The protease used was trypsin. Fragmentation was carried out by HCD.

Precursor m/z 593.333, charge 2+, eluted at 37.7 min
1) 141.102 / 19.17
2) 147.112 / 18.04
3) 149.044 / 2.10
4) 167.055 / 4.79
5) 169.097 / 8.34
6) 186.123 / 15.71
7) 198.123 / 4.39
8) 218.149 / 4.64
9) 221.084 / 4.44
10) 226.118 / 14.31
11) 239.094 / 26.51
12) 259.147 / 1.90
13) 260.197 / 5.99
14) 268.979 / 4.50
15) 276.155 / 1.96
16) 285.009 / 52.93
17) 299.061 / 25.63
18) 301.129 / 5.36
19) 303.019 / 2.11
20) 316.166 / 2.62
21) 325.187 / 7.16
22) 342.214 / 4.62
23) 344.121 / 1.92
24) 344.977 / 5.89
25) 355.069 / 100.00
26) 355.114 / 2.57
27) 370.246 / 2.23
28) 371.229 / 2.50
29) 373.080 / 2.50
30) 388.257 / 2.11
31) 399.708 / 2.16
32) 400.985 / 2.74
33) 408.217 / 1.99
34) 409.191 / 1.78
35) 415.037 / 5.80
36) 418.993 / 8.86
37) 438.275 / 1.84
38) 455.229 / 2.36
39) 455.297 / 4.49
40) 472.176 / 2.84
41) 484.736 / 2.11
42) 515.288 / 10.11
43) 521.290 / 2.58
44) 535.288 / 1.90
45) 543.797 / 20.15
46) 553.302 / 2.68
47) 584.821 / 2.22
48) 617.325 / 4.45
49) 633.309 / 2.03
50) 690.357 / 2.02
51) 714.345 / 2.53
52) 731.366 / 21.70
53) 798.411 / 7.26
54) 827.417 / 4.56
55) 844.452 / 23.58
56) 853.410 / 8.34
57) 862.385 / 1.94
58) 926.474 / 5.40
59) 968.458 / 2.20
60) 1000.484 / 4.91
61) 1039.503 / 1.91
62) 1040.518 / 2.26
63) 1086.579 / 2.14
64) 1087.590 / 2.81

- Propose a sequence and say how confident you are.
  VGK(+57.02)INNDQIK (90%)

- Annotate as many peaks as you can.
  147.112 y1, 260.197 y2, 325.187 b3-NH3, 342.214 b3, 344.121 internal NND, 370.246 y3-H2O, 371.229 y3-NH3, 388.257 y3, 399.708 b7²⁺, 438.275 b4-NH3, 455.229 b8-NH3²⁺, 455.297 b4, 472.176 internal NNDQ, 515.288 y8²⁺, 535.288 y9-NH3²⁺, 543.797 y9²⁺, 584.821 parent-NH3²⁺, 617.325 y5, 714.345 y6-NH3, 731.366 y6, 798.411 b7, 827.417 y7-NH3, 844.452 y7, 926.474 b8, 1086.579 y9, 1087.590 y9 iso1

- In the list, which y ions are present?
  y1, y2, y3, y5, y6, y7, y8 and y9.

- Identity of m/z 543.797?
  The ion y9²⁺ gives the peak at m/z 543.797; it corresponds to the last 9 residues (GKINNDQIK), charge 2+.

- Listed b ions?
  b3, b4, b7 and b8.